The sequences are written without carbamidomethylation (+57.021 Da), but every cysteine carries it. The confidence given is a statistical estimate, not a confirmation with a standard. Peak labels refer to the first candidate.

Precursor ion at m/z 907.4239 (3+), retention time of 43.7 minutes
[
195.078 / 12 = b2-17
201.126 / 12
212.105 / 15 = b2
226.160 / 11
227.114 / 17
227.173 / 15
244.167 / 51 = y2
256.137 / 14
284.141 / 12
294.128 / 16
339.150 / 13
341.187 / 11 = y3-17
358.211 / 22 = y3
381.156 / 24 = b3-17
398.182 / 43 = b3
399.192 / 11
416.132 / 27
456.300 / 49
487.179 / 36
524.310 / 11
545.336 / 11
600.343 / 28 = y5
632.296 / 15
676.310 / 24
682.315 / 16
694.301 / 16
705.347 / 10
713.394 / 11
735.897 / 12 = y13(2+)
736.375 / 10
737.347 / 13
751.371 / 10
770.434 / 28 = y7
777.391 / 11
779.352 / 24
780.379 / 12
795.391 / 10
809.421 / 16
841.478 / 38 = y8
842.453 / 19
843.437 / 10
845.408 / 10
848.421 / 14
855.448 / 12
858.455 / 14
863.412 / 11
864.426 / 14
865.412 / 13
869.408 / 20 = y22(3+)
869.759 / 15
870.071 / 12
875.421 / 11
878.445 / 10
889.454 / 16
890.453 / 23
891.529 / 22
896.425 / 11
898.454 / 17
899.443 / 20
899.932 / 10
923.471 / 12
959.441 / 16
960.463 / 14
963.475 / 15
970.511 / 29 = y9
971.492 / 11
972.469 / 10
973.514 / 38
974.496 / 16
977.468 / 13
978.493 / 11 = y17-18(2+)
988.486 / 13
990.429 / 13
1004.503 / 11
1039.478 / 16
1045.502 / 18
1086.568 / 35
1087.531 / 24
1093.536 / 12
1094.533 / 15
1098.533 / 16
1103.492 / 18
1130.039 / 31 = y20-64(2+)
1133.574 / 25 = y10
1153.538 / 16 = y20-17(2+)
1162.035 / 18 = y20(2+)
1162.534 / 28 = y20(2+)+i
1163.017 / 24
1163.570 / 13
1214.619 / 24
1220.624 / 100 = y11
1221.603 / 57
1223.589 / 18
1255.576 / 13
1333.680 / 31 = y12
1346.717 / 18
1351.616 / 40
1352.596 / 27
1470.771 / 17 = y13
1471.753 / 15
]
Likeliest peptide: NPWSM(ox)DENLM(ox)HISYEAGILENPK
Reliability: 0.99
PTMs: oxidation on M5 and oxidation on M10 | Formula: C118H178N30O40S2 | Theoretical neutral mass: 2719.2258 Da | Error: +8.8 ppm | Bond coverage: 13 of 22 | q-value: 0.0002 | From protein: Argininosuccinate synthase (ASS1, P00966) | Protein positions: 177-199 | Taxon: Homo sapiens

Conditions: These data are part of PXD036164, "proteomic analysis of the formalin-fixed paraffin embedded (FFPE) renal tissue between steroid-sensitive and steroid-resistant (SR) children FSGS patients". Sample species: Homo sapiens. Conditions of this sample: material: kidney biopsy, formalin-fixed paraffin-embedded; clinical group: focal segmental glomerulosclerosis (children). Protein digestion was performed with trypsin. Spectra were recorded on Q Exactive HF using HCD fragmentation.